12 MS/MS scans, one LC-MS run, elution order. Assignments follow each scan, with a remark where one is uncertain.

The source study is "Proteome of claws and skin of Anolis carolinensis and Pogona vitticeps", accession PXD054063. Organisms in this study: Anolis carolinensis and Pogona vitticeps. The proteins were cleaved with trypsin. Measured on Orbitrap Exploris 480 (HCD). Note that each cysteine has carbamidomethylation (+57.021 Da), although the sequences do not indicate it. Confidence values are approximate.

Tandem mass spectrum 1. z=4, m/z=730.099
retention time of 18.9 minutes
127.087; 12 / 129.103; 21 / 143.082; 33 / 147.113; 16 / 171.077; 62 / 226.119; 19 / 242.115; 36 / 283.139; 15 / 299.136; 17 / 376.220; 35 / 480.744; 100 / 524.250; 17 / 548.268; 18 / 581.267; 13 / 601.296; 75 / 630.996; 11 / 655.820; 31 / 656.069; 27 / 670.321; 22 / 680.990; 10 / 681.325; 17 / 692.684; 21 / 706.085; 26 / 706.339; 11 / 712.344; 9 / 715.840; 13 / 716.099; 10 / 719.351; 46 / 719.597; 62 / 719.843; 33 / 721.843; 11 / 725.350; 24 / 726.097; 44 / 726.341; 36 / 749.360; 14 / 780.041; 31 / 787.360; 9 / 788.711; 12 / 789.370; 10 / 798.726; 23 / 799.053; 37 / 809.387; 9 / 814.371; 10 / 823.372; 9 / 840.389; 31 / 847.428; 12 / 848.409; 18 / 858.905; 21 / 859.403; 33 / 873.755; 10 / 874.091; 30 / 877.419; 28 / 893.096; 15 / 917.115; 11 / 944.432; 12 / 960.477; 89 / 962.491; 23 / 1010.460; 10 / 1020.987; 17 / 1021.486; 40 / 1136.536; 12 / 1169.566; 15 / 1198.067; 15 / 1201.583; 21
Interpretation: GP(ox)AGPQGPAGAP(ox)GPKGNSGEP(ox)GAP(ox)GNKGDTGAK [very low, 35%]
Fragment matches: y1-H2O+ (129.103) | a2+ (143.082) | y1+ (147.113) | b2+ (171.077) | internal PQ (226.119) | b3+ (242.115) | internal GPQ (283.139) | b4+ (299.136) | y4+ (376.220) | y10++ (480.744) | b6+ (524.250) | y6+ (548.268) | b7+ (581.267) | y13++ (601.296) | y22+++ (680.990) | y22+++ iso1 (681.325) | y32++++ (715.840) | b9+ (749.360) | y27+++ (798.726) | y27+++ iso1 (799.053) | y18-H2O++ (814.371) | y18++ (823.372) | y9+ (847.428) | b20++ (858.905) | b11-H2O+ (859.403) | y29+++ (873.755) | b11+ (877.419) | y10+ (960.477) | y22++ (1020.987) | y13+ (1201.583)

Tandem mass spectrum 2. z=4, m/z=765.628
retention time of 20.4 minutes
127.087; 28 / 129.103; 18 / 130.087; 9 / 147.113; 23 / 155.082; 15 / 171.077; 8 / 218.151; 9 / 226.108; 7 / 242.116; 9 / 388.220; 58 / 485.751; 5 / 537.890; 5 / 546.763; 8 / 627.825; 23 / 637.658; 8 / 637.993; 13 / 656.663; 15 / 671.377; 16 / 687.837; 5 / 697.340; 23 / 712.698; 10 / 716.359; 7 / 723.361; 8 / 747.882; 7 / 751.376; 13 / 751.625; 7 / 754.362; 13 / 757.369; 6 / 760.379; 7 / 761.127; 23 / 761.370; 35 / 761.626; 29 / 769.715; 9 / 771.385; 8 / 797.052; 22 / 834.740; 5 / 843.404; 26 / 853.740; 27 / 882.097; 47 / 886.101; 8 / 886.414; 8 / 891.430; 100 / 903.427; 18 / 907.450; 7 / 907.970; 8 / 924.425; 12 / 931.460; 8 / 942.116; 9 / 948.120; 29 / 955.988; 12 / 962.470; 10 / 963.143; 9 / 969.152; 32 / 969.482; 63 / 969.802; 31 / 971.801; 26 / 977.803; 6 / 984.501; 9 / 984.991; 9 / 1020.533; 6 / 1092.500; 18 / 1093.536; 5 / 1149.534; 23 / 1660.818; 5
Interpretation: GPP(ox)GERGSP(ox)GPAGPKGSTGEAGRP(ox)GEP(ox)GLP(ox)GAK [moderate, 65%]
Fragment matches: a2+ (127.087) | y1-H2O+ (129.103) | y1-NH3+ (130.087) | y1+ (147.113) | b2+ (155.082) | internal P(ox)G (171.077) | y2+ (218.151) | internal P(ox)GA (242.116) | y4+ (388.220) | y10++ (485.751) | b12++ (546.763) | y13++ (627.825) | y20+++ (637.658) | y20+++ iso1 (637.993) | y21+++ (656.663) | y7+ (671.377) | b15++ (687.837) | b23+++ (697.340) | y23+++ (712.698) | b16++ (716.359) | y32++++ (751.376) | y32++++ iso1 (751.625) | b8+ (754.362) | precursor-H2O++++ (761.127) | precursor-NH3++++ (761.370) | precursor-NH3++++ iso1 (761.626) | y16++ (771.385) | b26+++ (797.052) | b27+++ (834.740) | y18++ (843.404) | b28+++ (853.740) | b29+++ (891.430) | b20++ (903.427) | y19++ (907.450) | b10+ (924.425) | y30+++ (931.460) | b31+++ (948.120) | y20++ (955.988) | y31+++ (969.152) | y31+++ iso1 (969.482) | b32+++ (971.801) | y21++ (984.501) | b12+ (1092.500) | b24-NH3++ (1093.536) | b13+ (1149.534)

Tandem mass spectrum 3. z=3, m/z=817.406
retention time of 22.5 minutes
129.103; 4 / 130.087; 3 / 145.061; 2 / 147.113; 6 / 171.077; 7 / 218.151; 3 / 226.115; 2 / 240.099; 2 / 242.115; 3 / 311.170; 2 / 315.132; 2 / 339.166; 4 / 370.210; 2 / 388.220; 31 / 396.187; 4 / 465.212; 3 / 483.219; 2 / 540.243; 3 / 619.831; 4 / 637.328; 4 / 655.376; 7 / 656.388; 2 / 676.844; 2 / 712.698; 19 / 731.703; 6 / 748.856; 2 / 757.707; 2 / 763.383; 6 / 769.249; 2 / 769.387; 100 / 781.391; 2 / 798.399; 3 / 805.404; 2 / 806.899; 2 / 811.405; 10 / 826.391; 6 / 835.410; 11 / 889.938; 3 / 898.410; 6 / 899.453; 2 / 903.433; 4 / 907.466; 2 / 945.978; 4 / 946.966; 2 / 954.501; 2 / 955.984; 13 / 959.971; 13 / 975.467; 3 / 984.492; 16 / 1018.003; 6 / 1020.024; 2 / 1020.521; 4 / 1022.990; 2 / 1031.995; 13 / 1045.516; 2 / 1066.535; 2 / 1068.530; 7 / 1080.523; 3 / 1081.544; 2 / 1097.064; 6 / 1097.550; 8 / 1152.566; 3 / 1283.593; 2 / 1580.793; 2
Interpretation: GSP(ox)GPAGP(ox)KGSTGEAGRP(ox)GEPGLP(ox)GAK [moderate, 75%]
Fragment matches: y1-H2O+ (129.103) | y1-NH3+ (130.087) | b2+ (145.061) | y1+ (147.113) | internal P(ox)G (171.077) | y2+ (218.151) | b3-H2O+ (240.099) | internal AGP(ox) (242.115) | b4+ (315.132) | internal P(ox)GPA (339.166) | y4-H2O+ (370.210) | y4+ (388.220) | internal P(ox)GPAG (396.187) | b6-H2O+ (465.212) | b6+ (483.219) | b7+ (540.243) | y13++ (619.831) | y7+ (655.376) | y24+++ (731.703) | b17++ (748.856) | y16++ (763.383) | y25+++ (769.387) | b9+ (781.391) | y17-NH3++ (798.399) | y17++ (806.899) | precursor-H2O+++ (811.405) | y18-H2O++ (826.391) | y18++ (835.410) | b20++ (898.410) | y19++ (899.453) | y20-H2O++ (946.966) | y10+ (954.501) | y20++ (955.984) | b22++ (975.467) | y21++ (984.492) | y22++ (1020.024) | y22++ iso1 (1020.521) | b23-H2O++ (1022.990) | b23++ (1031.995) | y23++ (1068.530) | y24++ (1097.064) | b26++ (1152.566) | b15+ (1283.593)

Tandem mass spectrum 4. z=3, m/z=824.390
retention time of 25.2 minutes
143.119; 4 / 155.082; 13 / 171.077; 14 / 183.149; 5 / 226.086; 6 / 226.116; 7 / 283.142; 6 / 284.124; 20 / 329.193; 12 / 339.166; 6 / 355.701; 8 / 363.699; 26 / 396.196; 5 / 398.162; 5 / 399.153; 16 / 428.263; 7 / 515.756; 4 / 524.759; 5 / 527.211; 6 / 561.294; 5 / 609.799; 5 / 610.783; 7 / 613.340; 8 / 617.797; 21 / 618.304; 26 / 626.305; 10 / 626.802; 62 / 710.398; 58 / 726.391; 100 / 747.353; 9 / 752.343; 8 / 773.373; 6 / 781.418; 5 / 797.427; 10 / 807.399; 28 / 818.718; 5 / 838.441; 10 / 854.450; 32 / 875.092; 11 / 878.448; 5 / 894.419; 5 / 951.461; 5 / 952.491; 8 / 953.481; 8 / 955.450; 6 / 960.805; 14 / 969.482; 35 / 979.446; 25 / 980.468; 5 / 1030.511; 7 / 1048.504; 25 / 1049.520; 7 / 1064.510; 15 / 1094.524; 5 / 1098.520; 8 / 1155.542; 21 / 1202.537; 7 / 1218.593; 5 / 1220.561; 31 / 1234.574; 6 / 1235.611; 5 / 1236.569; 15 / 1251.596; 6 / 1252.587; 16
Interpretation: GDP(ox)GPAGPKGEPGSPGENGAP(ox)GQVGPR [very low, 30%]
Fragment matches: internal GPAG (283.142) | internal GEP (284.124) | y3+ (329.193) | internal P(ox)GPA (339.166) | y7++ (363.699) | y4+ (428.263) | b14++ (610.783) | y6+ (613.340) | y13-NH3++ (617.797) | y13++ (626.305) | y7+ (726.391) | b17++ (752.343) | y8+ (797.427) | precursor-NH3+++ (818.718) | y9+ (854.450) | y10-NH3+ (951.461) | b11+ (979.446) | b14-H2O+ (1202.537) | b14+ (1220.561) | y13-NH3+ (1234.574) | y13+ (1251.596)

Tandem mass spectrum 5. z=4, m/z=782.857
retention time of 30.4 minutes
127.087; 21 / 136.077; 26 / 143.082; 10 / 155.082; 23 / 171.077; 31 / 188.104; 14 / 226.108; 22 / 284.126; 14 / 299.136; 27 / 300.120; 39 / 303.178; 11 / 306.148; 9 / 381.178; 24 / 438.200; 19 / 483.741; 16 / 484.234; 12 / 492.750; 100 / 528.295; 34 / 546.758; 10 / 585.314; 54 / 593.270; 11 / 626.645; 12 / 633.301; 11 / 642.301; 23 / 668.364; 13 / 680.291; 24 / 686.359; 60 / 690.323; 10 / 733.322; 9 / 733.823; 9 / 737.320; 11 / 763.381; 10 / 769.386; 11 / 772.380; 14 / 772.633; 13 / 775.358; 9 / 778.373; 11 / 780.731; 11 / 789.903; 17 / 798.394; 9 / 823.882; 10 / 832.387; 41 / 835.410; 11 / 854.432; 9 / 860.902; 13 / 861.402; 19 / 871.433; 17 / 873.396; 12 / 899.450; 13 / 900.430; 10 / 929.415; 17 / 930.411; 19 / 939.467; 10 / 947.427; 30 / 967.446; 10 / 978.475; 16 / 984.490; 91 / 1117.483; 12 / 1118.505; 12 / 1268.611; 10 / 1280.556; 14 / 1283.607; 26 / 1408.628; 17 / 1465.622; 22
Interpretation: GPP(ox)GPNGPP(ox)GSP(ox)GYQGPPGEP(ox)GEP(ox)GQTGPQGAR [very low, 35%]
Fragment matches: a2+ (127.087) | imm. Y (136.077) | internal P(ox)G-CO (143.082) | b2+ (155.082) | internal P(ox)G (171.077) | internal PGE (284.126) | internal P(ox)GQ (299.136) | internal GEP(ox) (300.120) | y3+ (303.178) | internal PPGE (381.178) | y10-H2O++ (483.741) | y10-NH3++ (484.234) | y10++ (492.750) | y5+ (528.295) | y6+ (585.314) | b7+ (593.270) | y13-H2O++ (633.301) | y13++ (642.301) | y7+ (686.359) | b8+ (690.323) | y16-NH3++ (775.358) | y17-NH3++ (823.882) | y17++ (832.387) | y18++ (860.902) | y18++ iso1 (861.402) | y9+ (871.433) | b11-H2O+ (929.415) | b11-NH3+ (930.411) | b11+ (947.427) | y10-NH3+ (967.446) | y10+ (984.490) | b13+ (1117.483) | b14+ (1280.556) | y13+ (1283.607) | b15+ (1408.628) | b16+ (1465.622)

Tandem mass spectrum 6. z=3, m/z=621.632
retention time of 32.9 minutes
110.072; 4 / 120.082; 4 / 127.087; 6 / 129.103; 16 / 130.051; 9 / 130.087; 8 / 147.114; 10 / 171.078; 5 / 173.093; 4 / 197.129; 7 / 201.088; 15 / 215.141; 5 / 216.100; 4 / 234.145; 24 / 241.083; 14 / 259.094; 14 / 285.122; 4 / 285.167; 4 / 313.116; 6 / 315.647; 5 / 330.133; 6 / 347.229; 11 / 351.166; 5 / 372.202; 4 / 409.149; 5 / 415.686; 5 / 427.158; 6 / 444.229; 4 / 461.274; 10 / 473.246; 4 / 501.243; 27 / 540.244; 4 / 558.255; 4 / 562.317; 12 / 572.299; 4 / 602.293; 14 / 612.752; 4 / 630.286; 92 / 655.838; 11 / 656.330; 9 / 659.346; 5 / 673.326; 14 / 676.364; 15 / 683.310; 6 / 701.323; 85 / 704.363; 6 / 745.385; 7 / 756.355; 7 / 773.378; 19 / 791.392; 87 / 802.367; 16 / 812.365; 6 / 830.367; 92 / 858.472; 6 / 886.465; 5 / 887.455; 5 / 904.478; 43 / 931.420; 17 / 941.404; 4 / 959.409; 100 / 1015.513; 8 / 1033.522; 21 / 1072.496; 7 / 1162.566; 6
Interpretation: RQSEEAEELS(fo)NTNLSK [high, 90%]
Formula: C74H123N23O33 | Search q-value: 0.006
Fragment matches: y1-H2O+ (129.103) | y1-NH3+ (130.087) | y1+ (147.114) | internal EA-CO (173.093) | internal EA (201.088) | internal QS (216.100) | y2+ (234.145) | internal EE-H2O (241.083) | internal EE (259.094) | b2+ (285.167) | b5++ (315.647) | internal EEA (330.133) | y3+ (347.229) | b6++ (351.166) | b3+ (372.202) | b7++ (415.686) | y8-NH3++ (444.229) | y4+ (461.274) | a4+ (473.246) | b4+ (501.243) | y5+ (562.317) | a5+ (602.293) | b5+ (630.286) | a6+ (673.326) | y6+ (676.364) | b6-H2O+ (683.310) | b6+ (701.323) | y7-H2O+ (773.378) | y7+ (791.392) | a7+ (802.367) | b7+ (830.367) | y8-H2O+ (886.465) | y8-NH3+ (887.455) | y8+ (904.478) | a8+ (931.420) | b8-H2O+ (941.404) | b8+ (959.409) | y9-H2O+ (1015.513) | y9+ (1033.522) | b9+ (1072.496) | y10+ (1162.566)

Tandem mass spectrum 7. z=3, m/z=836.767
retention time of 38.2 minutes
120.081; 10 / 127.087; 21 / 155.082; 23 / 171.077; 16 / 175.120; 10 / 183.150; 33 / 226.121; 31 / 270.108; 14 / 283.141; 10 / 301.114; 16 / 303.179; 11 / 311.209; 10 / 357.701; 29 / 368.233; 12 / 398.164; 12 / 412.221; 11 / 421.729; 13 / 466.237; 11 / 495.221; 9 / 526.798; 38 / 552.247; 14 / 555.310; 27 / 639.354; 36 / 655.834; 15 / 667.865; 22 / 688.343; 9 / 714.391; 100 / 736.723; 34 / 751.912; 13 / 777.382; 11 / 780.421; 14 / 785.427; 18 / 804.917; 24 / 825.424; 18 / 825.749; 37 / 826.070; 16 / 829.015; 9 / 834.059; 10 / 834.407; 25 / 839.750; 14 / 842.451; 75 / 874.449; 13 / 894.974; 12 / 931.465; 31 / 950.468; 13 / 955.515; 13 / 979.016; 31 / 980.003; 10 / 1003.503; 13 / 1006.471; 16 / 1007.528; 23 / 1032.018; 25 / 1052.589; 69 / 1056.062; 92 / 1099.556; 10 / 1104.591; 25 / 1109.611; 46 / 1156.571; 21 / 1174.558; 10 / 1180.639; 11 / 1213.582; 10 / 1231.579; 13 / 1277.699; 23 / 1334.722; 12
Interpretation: GDAGPPGPAGATGPAGPAGPIGAP(ox)GP(ox)KGAR [moderate, 75%]
Fragment matches: internal GP-CO (127.087) | internal GP (155.082) | internal P(ox)G (171.077) | y1+ (175.120) | internal AGP (226.121) | internal GPAG (283.141) | b4+ (301.114) | y3+ (303.179) | y7++ (357.701) | b5+ (398.164) | internal P(ox)GP(ox)K (412.221) | y9++ (421.729) | b6+ (495.221) | y11++ (526.798) | b7+ (552.247) | y12++ (555.310) | y14++ (639.354) | y15++ (667.865) | y7+ (714.391) | y17++ (751.912) | y18++ (780.421) | y8+ (785.427) | y9-NH3+ (825.424) | y9+ (842.451) | y21++ (894.974) | y23++ (979.016) | b13+ (1006.471) | y24++ (1007.528) | y11+ (1052.589) | y25++ (1056.062) | y26++ (1104.591) | y12+ (1109.611) | b15+ (1174.558) | y13+ (1180.639) | b16-H2O+ (1213.582) | b16+ (1231.579) | y14+ (1277.699) | y15+ (1334.722)

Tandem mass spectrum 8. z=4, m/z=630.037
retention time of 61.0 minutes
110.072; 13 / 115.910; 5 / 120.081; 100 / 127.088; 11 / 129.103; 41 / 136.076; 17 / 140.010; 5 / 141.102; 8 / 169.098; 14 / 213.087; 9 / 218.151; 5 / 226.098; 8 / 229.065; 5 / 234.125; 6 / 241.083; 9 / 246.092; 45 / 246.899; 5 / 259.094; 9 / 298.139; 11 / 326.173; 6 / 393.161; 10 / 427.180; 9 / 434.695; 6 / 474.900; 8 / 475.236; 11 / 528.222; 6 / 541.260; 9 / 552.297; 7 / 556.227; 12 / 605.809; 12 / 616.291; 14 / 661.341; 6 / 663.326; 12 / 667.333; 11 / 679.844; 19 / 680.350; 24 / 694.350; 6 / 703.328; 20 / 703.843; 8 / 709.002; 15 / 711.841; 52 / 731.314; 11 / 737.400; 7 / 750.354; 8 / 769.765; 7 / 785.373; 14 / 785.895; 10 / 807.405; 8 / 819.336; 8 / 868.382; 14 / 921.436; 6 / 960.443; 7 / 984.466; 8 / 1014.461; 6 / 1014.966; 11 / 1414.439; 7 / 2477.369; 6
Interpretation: MNFPAEEEFPDLTKHN(deam)NHM(ox)AK [high, 90%]
Formula: C109H161N29O36S2 | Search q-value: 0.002 | Source protein: Creatine kinase M-type (CKM, A0A6J0T6F6) | Residues: 12-32 | Protein's organism: Pogona vitticeps
Fragment matches: imm. H (110.072) | imm. F (120.081) | y1-H2O+ (129.103) | internal PA-CO (141.102) | internal PA (169.098) | internal PD (213.087) | y2+ (218.151) | b2-NH3+ (229.065) | internal EE-H2O (241.083) | b2+ (246.092) | internal EE (259.094) | internal PAE (298.139) | internal PDL (326.173) | b3+ (393.161) | y7++ (434.695) | y12+++ (474.900) | y12+++ iso1 (475.236) | internal PAEEE (556.227) | y10++ (605.809) | y5+ (616.291) | y11++ (663.326) | y12-CH4SO++ (679.844) | y12-CH4SO++ iso1 (680.350) | y12-NH3++ (703.328) | y18+++ (709.002) | y12++ (711.841) | y6+ (731.314) | y13++ (785.373) | b7+ (819.336) | y7+ (868.382) | y17++ (1014.461) | y17++ iso1 (1014.966)

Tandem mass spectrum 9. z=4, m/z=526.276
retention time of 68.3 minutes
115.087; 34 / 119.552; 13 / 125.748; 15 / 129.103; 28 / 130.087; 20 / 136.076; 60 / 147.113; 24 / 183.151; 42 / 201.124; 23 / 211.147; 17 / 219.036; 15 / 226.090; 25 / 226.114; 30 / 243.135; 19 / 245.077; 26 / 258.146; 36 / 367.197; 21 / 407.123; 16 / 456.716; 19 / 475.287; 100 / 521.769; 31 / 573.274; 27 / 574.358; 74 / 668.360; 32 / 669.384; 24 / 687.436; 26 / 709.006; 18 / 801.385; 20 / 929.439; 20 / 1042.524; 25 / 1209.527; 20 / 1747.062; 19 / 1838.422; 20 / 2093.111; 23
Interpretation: (carb)-AAEDRSKQLEDELVSLQK [very low, 20%]; AAEDRSK(carb)QLEDELVSLQK [very low, 20%]
Too few site-determining ions to place the modification firmly.
Fragment matches (top candidate): y1-H2O+ (129.103) | y1-NH3+ (130.087) | y1+ (147.113) | internal SL (201.124) | internal LE (243.135) | internal ED (245.077) | y2-NH3+ (258.146) | b8-NH3++ (456.716) | y4+ (475.287) | b9++ (521.769) | y5+ (574.358) | y6+ (687.436) | b7+ (801.385) | b8+ (929.439) | b9+ (1042.524)

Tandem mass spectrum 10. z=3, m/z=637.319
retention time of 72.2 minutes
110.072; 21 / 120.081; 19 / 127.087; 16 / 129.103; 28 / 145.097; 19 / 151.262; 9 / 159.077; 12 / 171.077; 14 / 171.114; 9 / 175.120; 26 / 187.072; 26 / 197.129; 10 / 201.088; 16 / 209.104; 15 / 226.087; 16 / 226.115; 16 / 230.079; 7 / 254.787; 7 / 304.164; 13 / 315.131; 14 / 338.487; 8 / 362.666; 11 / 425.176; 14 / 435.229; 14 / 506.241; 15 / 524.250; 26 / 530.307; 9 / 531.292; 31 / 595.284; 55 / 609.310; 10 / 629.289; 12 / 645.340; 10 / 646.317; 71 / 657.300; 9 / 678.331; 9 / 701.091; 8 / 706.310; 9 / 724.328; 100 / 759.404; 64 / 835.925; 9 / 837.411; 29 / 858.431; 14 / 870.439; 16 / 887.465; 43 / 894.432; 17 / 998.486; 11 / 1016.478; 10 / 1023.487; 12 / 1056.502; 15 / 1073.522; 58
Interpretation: HADTVAELGEQIDNLQ(deam)R [high, 90%]; HADTVAELGEQIDN(deam)LQR [very low, 10%]
Too few site-determining ions to place the modification firmly.
Formula: C79H128N24O31 | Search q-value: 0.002
Fragment matches (top candidate): imm. H (110.072) | internal AD-CO (159.077) | internal VA (171.114) | y1+ (175.120) | internal AD (187.072) | internal AE (201.088) | b2+ (209.104) | internal DN (230.079) | y2+ (304.164) | internal GEQ (315.131) | b7++ (362.666) | b4+ (425.176) | y7-H2O++ (435.229) | b5-H2O+ (506.241) | b5+ (524.250) | y4+ (531.292) | b6+ (595.284) | y5-NH3+ (629.289) | y5+ (646.317) | b7-H2O+ (706.310) | b7+ (724.328) | y6+ (759.404) | b8+ (837.411) | y7-NH3+ (870.439) | y7+ (887.465) | b9+ (894.432) | y8-H2O+ (998.486) | b10+ (1023.487) | y9-NH3+ (1056.502) | y9+ (1073.522)

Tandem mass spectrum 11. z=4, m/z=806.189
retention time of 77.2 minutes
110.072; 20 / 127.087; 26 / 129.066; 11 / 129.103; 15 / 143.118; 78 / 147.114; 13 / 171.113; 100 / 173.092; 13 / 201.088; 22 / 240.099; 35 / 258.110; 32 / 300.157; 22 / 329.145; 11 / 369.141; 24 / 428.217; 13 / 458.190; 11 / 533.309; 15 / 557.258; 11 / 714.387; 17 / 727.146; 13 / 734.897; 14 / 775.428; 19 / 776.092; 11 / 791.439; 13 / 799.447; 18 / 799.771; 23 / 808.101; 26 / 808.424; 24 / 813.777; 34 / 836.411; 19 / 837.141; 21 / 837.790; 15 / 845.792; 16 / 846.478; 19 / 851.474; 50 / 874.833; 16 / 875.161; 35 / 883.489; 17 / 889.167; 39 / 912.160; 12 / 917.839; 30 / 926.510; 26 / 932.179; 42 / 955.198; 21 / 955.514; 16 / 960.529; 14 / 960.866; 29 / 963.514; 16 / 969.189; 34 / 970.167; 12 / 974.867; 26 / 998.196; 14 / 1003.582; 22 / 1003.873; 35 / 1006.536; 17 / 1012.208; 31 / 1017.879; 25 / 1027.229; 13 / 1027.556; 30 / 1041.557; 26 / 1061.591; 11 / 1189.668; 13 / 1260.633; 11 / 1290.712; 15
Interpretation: VAEQELLDASERVQLLHTQNTSLINTK(carb)K [low, 60%]
Fragment matches: imm. H (110.072) | y1-H2O+ (129.103) | a2+ (143.118) | y1+ (147.114) | b2+ (171.113) | internal AE-CO (173.092) | internal AE (201.088) | internal EQ-H2O (240.099) | internal EQ (258.110) | b3+ (300.157) | internal AEQ (329.145) | b4+ (428.217) | internal AEQE (458.190) | y4+ (533.309) | b5+ (557.258) | y12++ (714.387) | y20+++ (775.428) | y21+++ (813.777) | y22+++ (851.474) | y23+++ (889.167) | y24+++ (932.179) | y25+++ (974.867) | y26+++ (1017.879) | y27+++ (1041.557) | y9+ (1061.591) | y10+ (1189.668) | y11+ (1290.712)

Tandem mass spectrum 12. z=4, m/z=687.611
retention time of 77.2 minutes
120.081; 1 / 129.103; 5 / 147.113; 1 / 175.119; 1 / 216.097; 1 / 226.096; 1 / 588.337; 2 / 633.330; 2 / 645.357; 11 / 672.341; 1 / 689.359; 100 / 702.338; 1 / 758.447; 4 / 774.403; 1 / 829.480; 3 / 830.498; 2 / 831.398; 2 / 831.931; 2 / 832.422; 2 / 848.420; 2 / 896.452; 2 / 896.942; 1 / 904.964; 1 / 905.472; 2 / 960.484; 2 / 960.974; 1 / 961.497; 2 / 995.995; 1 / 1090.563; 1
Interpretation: KDFEISQLQSKIEDEQALGAQLQ(deam)K [low, 45%]; KDFEISQLQSKIEDEQALGAQ(deam)LQK [low, 40%]
Too few site-determining ions to place the modification firmly.
Fragment matches (top candidate): imm. F (120.081) | y1-H2O+ (129.103) | y1+ (147.113) | y5+ (588.337) | b5+ (633.330) | y6+ (645.357) | b6-H2O+ (702.338) | y7+ (758.447) | y8+ (829.480) | b7-NH3+ (831.398) | b7+ (848.420) | b8+ (961.497)